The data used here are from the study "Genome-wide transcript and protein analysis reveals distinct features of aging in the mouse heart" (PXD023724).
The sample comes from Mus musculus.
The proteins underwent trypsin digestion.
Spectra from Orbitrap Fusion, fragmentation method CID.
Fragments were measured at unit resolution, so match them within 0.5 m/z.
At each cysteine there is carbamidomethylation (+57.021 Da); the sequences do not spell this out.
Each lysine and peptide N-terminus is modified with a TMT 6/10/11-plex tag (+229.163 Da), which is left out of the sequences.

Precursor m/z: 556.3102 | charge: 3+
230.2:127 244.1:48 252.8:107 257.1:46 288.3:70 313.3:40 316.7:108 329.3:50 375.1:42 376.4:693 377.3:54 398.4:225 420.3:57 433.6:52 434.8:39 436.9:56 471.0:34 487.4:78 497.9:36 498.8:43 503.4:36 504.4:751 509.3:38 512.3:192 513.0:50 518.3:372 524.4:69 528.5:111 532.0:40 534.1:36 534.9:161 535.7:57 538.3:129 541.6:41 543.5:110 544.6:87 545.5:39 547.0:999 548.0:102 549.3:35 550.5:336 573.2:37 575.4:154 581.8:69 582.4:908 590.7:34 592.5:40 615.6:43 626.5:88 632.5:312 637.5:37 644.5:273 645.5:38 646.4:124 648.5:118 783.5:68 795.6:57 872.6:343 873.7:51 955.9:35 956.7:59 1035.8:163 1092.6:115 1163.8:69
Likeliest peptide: AEITPMYGAQK, secure, 99%
Theoretical neutral mass: 1665.9166 Da
Mass error: -4.7 ppm
Cleavages seen: 7 of 10
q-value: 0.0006
Source protein: Growth hormone-inducible transmembrane protein (Ghitm, Q91VC9)
Protein positions: 303-313
Protein's organism: Mus musculus
Matched peaks:
376.4,y1
504.4,y2
252.8,y2++
575.4,y3
288.3,y3++
632.5,y4
316.7,y4++
795.6,y5
398.4,y5++
512.3,y7++
543.5,b3
644.5,b4
872.6,b6
436.9,b6++
518.3,b7++
1092.6,b8
547.0,b8++
1163.8,b9
582.4,b9++
646.4,b10++
487.4,y2-NH3
626.5,b4-H2O
509.3,b7-H2O++
637.5,b10-H2O++
550.5,prec-H2O+++
377.3,y1 isotope
645.5,b4 isotope
873.7,b6 isotope